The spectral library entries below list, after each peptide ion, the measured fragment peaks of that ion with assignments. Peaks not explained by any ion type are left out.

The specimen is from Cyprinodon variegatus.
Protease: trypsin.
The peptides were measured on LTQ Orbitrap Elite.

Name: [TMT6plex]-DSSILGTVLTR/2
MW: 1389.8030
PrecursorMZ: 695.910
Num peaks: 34
112.087 3 imm R-NH3
175.119 32 y1
230.170 57 tag ion
240.134 6 int. GTV-H2O
254.150 4 int. LGT-H2O
258.145 3 int. GTV
259.140 12 y2-NH3
270.145 4 int. SSI-H2O
272.161 3 int. LGT
276.166 6 y2
288.154 3 int. SSI
345.197 16 b1
371.230 3 int. SILG
389.250 4 y3
404.235 8 a2
432.229 6 b2
488.318 2 y4
491.271 7 a3
501.250 5 b3-H2O
519.261 25 b3
604.348 11 a4
632.345 43 b4
646.388 11 y6
745.430 16 b5
759.473 10 y7
802.450 30 b6
872.553 6 y8
875.502 6 a7
885.488 18 b7-H2O
903.498 25 b7
959.582 5 y9
984.553 4 b8-H2O
1046.620 37 y10
1390.809 100 prec
Confidence: 0.99

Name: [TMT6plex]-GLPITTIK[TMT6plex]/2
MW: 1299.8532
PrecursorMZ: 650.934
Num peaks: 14
230.170 100 tag ion
259.197 14 a1
287.192 64 b1
358.265 7 y1-H2O
372.281 45 a2
376.276 43 y1
400.275 44 b2
489.358 13 y2
582.417 9 a4
590.405 10 y3
610.409 9 b4
691.452 12 y4
901.591 37 y6
1300.860 22 prec
Confidence: 0.99